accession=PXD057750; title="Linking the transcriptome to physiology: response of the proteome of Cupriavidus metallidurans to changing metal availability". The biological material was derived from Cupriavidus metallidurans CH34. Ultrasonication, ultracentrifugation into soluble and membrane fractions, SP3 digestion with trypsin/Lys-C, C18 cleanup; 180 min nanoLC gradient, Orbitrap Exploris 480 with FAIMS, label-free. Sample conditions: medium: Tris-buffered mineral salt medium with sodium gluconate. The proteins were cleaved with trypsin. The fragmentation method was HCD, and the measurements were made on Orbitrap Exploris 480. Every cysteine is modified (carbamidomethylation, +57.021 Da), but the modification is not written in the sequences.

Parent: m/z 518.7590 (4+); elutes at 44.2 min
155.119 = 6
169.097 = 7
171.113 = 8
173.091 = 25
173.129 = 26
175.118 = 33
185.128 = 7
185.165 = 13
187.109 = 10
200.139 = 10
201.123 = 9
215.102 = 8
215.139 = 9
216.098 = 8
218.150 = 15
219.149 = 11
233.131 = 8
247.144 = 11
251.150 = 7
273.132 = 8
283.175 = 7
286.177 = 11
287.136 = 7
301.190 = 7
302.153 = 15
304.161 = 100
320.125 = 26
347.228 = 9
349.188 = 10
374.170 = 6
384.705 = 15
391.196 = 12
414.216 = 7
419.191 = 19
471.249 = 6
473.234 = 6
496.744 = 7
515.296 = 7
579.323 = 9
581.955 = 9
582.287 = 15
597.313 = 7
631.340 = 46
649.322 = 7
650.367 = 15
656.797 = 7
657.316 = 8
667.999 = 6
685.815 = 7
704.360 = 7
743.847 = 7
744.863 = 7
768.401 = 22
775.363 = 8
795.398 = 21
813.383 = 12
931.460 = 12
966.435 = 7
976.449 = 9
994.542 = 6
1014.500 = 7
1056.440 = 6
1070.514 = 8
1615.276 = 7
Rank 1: AGSITRPGANSEYHLVDER
Posterior probability: 99%
PTMs: none; Error: -0.7 ppm; Share of listed intensity explained: 39%; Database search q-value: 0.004; Protein match: Zinc-type alcohol dehydrogenase-like protein (Rmet_4370, Q1LF41); Location: 90-108; Taxon: Cupriavidus metallidurans; Cleavage: one end was not made by the enzyme
What each peak is:
175.118,y1
216.098,b3
287.136,y2-NH3
304.161,y2
384.705,y6^2
414.216,int. YHL
419.191,y3
581.955,y15^3
582.287,y15^3 isotope
631.340,y5
743.847,y13^2
768.401,y6
813.383,y14-NH3^2
931.460,y7